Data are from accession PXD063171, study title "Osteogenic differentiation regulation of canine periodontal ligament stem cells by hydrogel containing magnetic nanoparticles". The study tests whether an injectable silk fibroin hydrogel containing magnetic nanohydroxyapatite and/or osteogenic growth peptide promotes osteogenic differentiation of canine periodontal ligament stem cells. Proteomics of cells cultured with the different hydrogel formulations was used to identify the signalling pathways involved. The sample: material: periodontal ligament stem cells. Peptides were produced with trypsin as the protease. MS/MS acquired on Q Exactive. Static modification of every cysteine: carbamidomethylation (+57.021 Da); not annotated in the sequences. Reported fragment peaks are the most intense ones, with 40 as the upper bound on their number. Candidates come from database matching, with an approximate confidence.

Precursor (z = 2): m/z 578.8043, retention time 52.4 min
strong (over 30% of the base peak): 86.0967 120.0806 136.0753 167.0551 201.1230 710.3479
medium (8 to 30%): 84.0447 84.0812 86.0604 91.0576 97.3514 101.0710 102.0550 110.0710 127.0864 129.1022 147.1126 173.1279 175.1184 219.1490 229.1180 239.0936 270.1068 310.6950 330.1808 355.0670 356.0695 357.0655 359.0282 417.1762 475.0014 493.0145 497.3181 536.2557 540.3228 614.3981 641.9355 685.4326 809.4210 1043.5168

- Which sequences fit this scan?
  ISFVPGDFFK
Match probability: 0.99

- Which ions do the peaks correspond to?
  - 84.0812: imm. K-NH3
- 86.0967: imm. L/I
- 120.0806: imm. F
- 129.1022: y1-H2O
- 147.1126: y1
- 173.1279: a2
- 201.1230: b2
- 270.1068: int. PGD
- 330.1808: b3-H2O
- 417.1762: int. PGDF
- 710.3479: y6
- 809.4210: y7
- 1043.5168: y9